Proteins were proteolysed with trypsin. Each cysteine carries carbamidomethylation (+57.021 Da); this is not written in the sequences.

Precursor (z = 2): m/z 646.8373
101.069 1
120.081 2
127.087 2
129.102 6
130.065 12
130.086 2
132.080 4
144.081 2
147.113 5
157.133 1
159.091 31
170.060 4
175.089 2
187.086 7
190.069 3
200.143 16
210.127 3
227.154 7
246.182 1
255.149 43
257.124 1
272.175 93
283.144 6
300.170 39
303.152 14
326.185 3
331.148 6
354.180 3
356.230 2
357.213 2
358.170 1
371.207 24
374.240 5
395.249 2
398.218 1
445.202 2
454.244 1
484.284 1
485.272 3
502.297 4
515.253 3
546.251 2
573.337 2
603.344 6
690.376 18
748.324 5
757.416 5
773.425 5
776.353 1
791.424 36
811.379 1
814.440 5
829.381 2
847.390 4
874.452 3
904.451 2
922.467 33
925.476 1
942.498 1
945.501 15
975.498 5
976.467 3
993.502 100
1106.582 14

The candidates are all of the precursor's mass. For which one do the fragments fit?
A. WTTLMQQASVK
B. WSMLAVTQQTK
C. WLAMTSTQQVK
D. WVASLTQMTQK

Option C: WLAMTSTQQVK. b and y ions matched in the spectrum: 3 for A, 2 for B, 12 for C and 2 for D.

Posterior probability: 0.99
Peak annotations: y1+ 147.113; y2+ 246.182; y3+ 374.240; y4+ 502.297; y5+ 603.344; y6+ 690.376; y7+ 791.424; y8+ 922.467; y9+ 993.502; y10+ 1106.582; b2+ 300.170; b3+ 371.207; y1-H2O+ 129.102; y1-NH3+ 130.086; y3-H2O+ 356.230; y3-NH3+ 357.213; y4-H2O+ 484.284; y4-NH3+ 485.272; y8-H2O+ 904.451; y9-H2O+ 975.498; y9-NH3+ 976.467; a2+ 272.175; internal QQ 257.124; internal TQQ 358.170; internal STQQ 445.202; imm(Q) 101.069; imm(W) 159.091